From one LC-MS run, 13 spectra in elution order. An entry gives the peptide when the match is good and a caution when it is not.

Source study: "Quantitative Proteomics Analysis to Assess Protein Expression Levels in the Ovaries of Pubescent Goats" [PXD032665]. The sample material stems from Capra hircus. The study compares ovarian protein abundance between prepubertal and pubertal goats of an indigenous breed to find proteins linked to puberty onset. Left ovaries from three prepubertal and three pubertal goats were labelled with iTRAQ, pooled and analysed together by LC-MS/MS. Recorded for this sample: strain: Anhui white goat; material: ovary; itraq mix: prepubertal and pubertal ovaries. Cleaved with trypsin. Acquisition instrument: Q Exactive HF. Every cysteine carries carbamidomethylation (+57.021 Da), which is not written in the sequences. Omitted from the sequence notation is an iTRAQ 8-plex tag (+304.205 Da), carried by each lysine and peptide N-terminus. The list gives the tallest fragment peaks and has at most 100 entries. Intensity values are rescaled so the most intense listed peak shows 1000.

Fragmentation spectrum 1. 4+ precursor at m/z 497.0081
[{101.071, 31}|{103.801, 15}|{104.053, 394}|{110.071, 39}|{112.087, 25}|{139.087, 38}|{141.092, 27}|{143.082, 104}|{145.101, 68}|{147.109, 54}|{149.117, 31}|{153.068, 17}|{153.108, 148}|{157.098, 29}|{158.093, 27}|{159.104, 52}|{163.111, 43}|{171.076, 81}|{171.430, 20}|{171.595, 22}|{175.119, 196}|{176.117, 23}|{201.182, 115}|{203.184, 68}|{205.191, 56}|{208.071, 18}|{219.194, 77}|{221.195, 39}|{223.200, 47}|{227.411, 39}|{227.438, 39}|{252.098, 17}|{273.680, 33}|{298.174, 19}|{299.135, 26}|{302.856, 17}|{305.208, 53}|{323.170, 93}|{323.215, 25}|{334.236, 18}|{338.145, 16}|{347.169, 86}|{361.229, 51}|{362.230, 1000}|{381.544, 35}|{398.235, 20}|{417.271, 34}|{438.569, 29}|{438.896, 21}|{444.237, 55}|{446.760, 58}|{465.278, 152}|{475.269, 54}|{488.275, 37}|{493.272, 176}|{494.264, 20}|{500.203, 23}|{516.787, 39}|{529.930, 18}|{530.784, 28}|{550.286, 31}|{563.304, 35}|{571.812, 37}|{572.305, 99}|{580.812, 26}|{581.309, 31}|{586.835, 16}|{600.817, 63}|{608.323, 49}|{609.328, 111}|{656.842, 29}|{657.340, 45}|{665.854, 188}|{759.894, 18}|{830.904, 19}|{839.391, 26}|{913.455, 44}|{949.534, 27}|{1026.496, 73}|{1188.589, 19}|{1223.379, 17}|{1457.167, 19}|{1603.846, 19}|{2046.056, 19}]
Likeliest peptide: not identified

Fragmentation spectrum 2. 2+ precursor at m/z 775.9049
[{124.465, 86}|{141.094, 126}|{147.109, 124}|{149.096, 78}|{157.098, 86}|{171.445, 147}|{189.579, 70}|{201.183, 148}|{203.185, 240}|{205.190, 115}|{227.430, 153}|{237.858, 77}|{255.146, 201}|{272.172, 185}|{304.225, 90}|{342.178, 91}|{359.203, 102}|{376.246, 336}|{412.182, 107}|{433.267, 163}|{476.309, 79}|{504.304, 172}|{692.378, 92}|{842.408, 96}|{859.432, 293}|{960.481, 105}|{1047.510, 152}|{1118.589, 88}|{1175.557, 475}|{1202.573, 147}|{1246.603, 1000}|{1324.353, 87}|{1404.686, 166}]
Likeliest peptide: AGASTPSSGTASPR
P(correct): 98%
Lower-ranked matches: none
Interpreted peaks: y2 +PR = 272.172 | y3 +S = 359.203 | y9 = 859.432 | y10 +T = 960.481 | y11 +S = 1047.510 | y13 +GA = 1175.557 | b1 +A = 376.246 | b2 +G = 433.267 | b3 +A = 504.304 | b5 +ST = 692.378 | y2-NH3 = 255.146 | y3-NH3 = 342.178 | y9-NH3 = 842.408 | a3 = 476.309

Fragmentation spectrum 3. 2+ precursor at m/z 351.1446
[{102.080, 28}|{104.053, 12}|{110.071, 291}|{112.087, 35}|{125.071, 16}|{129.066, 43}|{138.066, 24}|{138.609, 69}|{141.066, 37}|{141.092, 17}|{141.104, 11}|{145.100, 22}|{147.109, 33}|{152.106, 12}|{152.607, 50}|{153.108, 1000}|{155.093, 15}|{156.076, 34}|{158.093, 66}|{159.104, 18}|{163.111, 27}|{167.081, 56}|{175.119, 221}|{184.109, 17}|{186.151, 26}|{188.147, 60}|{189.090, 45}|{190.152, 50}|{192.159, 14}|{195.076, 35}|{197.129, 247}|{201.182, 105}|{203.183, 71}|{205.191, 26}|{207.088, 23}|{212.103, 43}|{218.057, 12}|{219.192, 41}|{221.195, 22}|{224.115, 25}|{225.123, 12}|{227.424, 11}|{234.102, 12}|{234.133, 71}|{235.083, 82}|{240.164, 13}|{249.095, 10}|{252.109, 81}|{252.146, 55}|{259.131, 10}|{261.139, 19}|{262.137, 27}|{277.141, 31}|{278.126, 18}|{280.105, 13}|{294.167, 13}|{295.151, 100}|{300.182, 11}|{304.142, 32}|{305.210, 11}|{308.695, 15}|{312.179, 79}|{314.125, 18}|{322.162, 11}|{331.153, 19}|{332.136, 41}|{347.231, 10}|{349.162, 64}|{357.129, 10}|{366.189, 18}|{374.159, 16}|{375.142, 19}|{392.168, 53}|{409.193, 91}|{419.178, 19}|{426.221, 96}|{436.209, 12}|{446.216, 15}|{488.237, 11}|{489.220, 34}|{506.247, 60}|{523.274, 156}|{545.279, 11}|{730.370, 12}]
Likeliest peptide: no peptide assigned

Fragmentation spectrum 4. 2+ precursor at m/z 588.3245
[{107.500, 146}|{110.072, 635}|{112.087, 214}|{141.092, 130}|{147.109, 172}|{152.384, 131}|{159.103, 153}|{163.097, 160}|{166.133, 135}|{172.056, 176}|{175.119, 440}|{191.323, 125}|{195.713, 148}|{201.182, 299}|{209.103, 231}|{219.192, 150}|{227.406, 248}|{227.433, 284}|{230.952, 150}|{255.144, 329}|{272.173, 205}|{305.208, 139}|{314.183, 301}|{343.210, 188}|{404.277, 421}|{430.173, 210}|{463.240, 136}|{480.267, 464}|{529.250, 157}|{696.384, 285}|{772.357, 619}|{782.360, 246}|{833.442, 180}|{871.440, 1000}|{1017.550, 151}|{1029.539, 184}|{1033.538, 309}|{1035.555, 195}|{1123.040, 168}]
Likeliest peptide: VYEHAPR
P(correct): 75%
Lower-ranked matches: none of these [25%]
Interpreted peaks: y1 +R = 175.119 | y2 +P = 272.173 | y3 +A = 343.210 | y4 +H = 480.267 | b1 +V = 404.277 | b3 +YE = 696.384 | b4 +H = 833.442 | y2-NH3 = 255.144 | y4-NH3 = 463.240 | internal YEH = 430.173 | imm. H = 110.072 | imm. R-NH3 = 112.087

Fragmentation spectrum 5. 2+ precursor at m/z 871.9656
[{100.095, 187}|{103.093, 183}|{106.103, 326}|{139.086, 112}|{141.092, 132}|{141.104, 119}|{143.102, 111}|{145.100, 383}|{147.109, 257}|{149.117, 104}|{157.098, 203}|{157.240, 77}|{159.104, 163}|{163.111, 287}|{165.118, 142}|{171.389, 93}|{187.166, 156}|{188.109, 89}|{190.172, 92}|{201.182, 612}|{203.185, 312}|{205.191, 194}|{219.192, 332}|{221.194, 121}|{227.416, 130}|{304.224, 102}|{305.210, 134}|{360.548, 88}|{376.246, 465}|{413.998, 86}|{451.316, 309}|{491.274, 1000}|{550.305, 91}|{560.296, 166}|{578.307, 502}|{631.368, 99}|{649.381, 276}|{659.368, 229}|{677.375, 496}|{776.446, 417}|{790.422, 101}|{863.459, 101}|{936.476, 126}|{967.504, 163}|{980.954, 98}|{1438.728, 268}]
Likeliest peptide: ADSVVCQNNK
P(correct): 95%
Lower-ranked matches: none
Interpreted peaks: y1 +K = 451.316 | y5 = 967.504 | b1 +A = 376.246 | b2 +D = 491.274 | b3 +S = 578.307 | b4 +V = 677.375 | b5 +V = 776.446 | b6 +C = 936.476 | y4-NH3 = 790.422 | b3-H2O = 560.296 | b4-H2O = 659.368 | a3 = 550.305 | a4 = 649.381 | prec-NH3^2 = 863.459 | cleaved tag = 305.210

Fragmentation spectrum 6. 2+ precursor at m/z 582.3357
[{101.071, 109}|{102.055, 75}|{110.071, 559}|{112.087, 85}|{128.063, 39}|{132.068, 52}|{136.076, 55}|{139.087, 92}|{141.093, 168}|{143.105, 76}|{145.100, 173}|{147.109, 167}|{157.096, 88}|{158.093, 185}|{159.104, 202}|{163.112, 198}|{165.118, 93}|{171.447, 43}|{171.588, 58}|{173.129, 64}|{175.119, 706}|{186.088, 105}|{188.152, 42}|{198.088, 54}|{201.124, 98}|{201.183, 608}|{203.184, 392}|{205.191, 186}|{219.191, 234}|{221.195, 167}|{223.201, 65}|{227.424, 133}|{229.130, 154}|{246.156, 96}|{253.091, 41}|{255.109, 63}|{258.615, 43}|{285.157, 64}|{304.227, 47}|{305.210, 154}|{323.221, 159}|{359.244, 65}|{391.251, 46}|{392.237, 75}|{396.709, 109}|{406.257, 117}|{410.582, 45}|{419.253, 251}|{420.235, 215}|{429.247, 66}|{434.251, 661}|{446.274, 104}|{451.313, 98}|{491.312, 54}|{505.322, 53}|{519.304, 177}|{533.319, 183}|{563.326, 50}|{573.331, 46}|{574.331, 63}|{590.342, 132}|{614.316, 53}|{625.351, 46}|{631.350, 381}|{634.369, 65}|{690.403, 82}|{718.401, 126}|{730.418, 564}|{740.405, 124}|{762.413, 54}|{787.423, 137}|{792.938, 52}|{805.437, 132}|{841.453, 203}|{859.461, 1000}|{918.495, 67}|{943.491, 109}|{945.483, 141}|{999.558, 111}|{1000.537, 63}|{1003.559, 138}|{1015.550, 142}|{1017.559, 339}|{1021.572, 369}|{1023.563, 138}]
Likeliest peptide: EVGQSLAR
P(correct): 98%
Lower-ranked matches: none
Interpreted peaks: y1 +R = 175.119 | y2 +A = 246.156 | y3 +L = 359.244 | y4 +S = 446.274 | y5 +Q = 574.331 | y6 +G = 631.350 | y7 +V = 730.418 | b1 +E = 434.251 | b2 +V = 533.319 | b3 +G = 590.342 | b4 +Q = 718.401 | b5 +S = 805.437 | y1-NH3 = 158.093 | y2-NH3 = 229.130 | y4-NH3 = 429.247 | y6-NH3 = 614.316 | b5-H2O = 787.423 | a1 = 406.257 | a2 = 505.322 | a4 = 690.403 | prec-H2O^2 = 573.331 | internal VGQ = 285.157 | imm. Q = 101.071 | imm. E = 102.055 | imm. R-NH3 = 112.087 | cleaved tag = 305.210

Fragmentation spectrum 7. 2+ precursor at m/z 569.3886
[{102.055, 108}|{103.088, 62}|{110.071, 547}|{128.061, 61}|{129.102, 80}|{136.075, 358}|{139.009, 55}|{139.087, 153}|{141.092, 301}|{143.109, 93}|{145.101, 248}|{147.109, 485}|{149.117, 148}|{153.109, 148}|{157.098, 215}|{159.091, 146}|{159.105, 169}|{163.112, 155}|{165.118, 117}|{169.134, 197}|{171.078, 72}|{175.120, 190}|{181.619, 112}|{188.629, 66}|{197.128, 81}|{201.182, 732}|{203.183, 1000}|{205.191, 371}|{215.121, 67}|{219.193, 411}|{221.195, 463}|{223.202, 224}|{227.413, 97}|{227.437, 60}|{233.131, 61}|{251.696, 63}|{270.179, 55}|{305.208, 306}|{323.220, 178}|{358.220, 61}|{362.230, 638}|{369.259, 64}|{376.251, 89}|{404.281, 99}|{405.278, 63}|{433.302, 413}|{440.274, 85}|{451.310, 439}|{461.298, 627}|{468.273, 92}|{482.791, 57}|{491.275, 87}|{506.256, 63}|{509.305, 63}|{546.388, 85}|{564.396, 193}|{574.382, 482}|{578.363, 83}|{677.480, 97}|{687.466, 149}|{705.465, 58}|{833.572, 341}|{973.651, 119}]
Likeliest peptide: unknown

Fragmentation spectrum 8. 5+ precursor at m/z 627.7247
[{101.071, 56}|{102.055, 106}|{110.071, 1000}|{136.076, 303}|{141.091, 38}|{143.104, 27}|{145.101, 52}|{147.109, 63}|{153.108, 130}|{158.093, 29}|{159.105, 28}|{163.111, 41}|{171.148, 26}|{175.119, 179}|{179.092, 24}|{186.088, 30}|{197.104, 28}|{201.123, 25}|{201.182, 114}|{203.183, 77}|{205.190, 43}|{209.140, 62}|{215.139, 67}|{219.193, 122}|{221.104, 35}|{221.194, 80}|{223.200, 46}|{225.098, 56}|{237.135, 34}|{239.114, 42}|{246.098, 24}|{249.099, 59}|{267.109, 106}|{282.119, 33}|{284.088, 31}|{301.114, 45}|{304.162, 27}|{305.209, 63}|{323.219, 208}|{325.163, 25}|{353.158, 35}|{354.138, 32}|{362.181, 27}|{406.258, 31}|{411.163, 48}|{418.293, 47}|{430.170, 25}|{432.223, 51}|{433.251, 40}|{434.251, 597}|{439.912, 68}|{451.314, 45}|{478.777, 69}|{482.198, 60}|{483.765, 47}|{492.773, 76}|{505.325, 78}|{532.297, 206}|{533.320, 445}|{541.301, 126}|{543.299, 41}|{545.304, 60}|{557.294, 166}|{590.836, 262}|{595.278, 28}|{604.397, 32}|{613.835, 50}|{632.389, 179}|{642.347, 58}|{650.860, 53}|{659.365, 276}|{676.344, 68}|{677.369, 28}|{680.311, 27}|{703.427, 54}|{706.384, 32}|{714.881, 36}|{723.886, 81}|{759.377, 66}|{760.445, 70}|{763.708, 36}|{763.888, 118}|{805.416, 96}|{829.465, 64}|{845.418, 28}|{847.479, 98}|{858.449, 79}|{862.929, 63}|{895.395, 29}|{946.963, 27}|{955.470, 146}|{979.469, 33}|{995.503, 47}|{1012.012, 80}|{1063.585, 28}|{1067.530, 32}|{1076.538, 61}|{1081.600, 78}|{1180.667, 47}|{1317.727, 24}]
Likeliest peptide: EVVAGSHELGQDYEHVTMLQERFR
P(correct): 90%
Lower-ranked matches: none
Interpreted peaks: y1 +R = 175.119 | b1 +E = 434.251 | b2 +V = 533.320 | b3 +V = 632.389 | b4 +A = 703.427 | b5 +G = 760.445 | b6 +S = 847.479 | b7^2 +H = 492.773 | b8^2 +E = 557.294 | b9^2 +L = 613.835 | b10^2 +G = 642.347 | b12^2 +QD = 763.888 | b13^2 +Y = 845.418 | y1-NH3 = 158.093 | b6-H2O = 829.465 | b7-H2O^2 = 483.765 | a1 = 406.258 | a2 = 505.325 | a3 = 604.397 | internal GQ = 186.088 | internal SH-CO = 197.104 | internal VT = 201.123 | internal HV-CO = 209.140 | internal SH = 225.098 | internal HV = 237.135 | internal HE-CO = 239.114 | internal HE-H2O = 249.099 | internal HE = 267.109 | internal GSH = 282.119 | internal GQD = 301.114 | internal AGSH = 353.158 | internal SHE = 354.138 | internal GSHE = 411.163 | internal YEH = 430.170 | imm. Q = 101.071 | imm. E = 102.055 | imm. H = 110.071 | imm. Y = 136.076 | cleaved tag = 305.209

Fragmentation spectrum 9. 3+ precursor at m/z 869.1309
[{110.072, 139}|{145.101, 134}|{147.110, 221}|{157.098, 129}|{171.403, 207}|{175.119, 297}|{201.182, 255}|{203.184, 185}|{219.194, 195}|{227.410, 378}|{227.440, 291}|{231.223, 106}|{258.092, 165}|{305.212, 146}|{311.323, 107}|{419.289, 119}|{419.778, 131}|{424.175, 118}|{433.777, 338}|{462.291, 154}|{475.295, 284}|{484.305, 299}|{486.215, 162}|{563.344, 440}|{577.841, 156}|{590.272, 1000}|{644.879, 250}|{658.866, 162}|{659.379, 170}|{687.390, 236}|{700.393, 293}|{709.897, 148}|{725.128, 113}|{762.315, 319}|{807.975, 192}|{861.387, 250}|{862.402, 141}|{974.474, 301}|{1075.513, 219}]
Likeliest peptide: KETWYTLTLVGDSPCAR
P(correct): 99%
Lower-ranked matches: none
Interpreted peaks: y1 +R = 175.119 | y5 = 590.272 | y7 +GD = 762.315 | y8 +V = 861.387 | y9 +L = 974.474 | y10 +T = 1075.513 | b2^2 +KE = 433.777 | b3^2 +T = 484.305 | b5^2 +WY = 658.866 | y4-NH3 = 486.215 | b3-H2O^2 = 475.295 | b6-H2O^2 = 700.393 | internal VG = 157.098 | internal PC = 258.092 | cleaved tag = 305.212

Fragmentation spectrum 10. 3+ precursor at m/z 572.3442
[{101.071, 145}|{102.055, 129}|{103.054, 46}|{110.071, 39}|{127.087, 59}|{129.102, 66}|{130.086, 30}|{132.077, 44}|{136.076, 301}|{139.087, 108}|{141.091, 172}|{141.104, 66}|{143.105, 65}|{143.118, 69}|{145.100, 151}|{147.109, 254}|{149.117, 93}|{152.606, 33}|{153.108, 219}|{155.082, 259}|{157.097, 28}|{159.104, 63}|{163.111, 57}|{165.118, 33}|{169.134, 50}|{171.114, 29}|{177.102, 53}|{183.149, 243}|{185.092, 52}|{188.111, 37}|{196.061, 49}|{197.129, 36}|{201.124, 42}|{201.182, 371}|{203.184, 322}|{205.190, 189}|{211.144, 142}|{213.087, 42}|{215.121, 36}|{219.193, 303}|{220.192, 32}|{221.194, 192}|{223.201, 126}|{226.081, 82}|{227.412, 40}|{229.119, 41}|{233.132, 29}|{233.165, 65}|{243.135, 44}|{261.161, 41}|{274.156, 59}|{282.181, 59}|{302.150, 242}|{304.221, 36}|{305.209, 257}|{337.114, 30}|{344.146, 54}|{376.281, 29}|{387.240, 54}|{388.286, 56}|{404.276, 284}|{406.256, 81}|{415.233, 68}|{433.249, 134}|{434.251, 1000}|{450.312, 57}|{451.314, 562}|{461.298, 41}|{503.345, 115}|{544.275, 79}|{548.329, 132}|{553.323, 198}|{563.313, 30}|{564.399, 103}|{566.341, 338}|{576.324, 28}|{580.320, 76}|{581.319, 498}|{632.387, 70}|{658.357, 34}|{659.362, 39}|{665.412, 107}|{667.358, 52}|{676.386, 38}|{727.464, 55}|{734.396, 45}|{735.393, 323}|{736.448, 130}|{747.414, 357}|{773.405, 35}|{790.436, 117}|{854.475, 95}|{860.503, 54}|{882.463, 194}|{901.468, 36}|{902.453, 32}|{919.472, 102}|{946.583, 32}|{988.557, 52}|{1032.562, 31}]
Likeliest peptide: VVEDIQYLK
P(correct): 98%
Lower-ranked matches: none
Interpreted peaks: y1 +K = 451.314 | y2 +L = 564.399 | y3 +Y = 727.464 | b1 +V = 404.276 | b2 +V = 503.345 | b3 +E = 632.387 | b4 +D = 747.414 | b5 +I = 860.503 | b6 +Q = 988.557 | a1 = 376.281 | prec-H2O^3 = 566.341 | imm. Q = 101.071 | imm. E = 102.055 | imm. Y = 136.076 | cleaved tag = 305.209
Probable co-eluting peptide: EFPGFLENQKDPLAVDK (5+, m/z 572.72): b2 = 581.319 | y3 = 665.412 | b4 = 735.393 | y4 = 736.448 | b5 = 882.463 | y6 = 946.583

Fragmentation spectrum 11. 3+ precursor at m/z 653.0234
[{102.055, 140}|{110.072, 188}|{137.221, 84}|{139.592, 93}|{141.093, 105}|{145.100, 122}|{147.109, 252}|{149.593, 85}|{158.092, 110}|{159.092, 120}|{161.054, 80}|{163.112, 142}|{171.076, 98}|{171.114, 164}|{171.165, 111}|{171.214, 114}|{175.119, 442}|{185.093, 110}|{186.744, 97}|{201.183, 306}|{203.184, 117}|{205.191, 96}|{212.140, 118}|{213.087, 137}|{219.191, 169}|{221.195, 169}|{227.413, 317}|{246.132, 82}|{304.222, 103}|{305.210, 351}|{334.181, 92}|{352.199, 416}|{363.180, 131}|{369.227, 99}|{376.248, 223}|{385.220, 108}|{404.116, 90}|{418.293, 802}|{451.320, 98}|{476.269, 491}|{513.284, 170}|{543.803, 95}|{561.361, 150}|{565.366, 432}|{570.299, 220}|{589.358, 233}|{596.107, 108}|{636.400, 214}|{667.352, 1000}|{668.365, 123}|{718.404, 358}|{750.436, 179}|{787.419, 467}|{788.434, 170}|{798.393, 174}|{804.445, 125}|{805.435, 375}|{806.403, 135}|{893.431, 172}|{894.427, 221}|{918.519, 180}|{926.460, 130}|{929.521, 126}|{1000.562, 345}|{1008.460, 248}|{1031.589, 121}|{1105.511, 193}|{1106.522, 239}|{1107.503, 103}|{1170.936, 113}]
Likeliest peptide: GNLESILQMPGGSPPR
P(correct): 90%
Lower-ranked matches: none
Interpreted peaks: y1 +R = 175.119 | y3 +PP = 369.227 | y5 +GS = 513.284 | y6 +G = 570.299 | y7 +P = 667.352 | y7^2 = 334.181 | y8 +M = 798.393 | y9 +Q = 926.460 | b3 +GNL = 589.358 | b4 +E = 718.404 | b5 +S = 805.435 | b6 +I = 918.519 | y1-NH3 = 158.092 | y3-NH3 = 352.199 | b5-H2O = 787.419 | a3 = 561.361 | imm. E = 102.055 | cleaved tag = 305.210

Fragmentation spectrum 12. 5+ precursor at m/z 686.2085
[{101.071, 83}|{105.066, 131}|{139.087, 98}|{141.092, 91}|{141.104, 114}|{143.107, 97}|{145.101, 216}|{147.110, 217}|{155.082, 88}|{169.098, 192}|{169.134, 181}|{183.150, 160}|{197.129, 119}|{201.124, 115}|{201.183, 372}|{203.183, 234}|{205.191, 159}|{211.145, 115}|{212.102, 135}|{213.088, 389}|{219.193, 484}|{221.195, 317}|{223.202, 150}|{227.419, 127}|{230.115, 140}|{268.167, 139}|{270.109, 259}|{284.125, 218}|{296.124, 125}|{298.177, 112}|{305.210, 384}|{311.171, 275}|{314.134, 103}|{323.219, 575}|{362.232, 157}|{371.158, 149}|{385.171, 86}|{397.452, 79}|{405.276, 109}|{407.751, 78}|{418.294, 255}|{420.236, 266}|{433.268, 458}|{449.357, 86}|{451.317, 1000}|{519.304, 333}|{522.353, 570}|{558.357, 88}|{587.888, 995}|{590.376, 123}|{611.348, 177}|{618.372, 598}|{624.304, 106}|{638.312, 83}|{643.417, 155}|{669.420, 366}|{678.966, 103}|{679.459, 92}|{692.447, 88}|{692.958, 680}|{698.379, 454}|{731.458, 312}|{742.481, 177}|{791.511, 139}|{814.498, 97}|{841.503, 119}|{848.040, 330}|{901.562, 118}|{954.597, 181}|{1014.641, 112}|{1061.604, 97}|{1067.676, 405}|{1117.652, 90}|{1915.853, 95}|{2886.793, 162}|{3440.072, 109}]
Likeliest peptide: GAPLVKPLPVNPTDPAVTGPDIFAK
P(correct): 90%
Lower-ranked matches: none
Interpreted peaks: y1 +K = 451.317 | y2 +A = 522.353 | y3 +F = 669.420 | b1 +G = 362.232 | b2 +A = 433.268 | b5 +PLV = 742.481 | b6^2 +K = 587.888 | b8^2 +PL = 692.958 | b11^2 +PVN = 848.040 | a2 = 405.276 | internal PAV = 268.167 | internal GPD = 270.109 | internal DPA = 284.125 | internal PTD-H2O = 296.124 | internal PVN = 311.171 | internal PTD = 314.134 | internal TDPA = 385.171 | cleaved tag = 305.210

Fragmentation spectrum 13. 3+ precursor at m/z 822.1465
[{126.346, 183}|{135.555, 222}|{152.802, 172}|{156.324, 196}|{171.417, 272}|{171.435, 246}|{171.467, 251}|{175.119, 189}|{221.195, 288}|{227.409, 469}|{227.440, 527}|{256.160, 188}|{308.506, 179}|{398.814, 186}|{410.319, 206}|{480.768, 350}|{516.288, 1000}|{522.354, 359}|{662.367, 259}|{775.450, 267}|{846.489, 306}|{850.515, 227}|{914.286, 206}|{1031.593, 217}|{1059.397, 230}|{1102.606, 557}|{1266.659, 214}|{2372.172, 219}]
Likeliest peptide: LEDIANAALAASAVTQVAK
P(correct): 90%
Lower-ranked matches: none
Interpreted peaks: y2 +AK = 522.354 | b3 +LED = 662.367 | b4 +I = 775.450 | b5 +A = 846.489 | b8 +NAA = 1102.606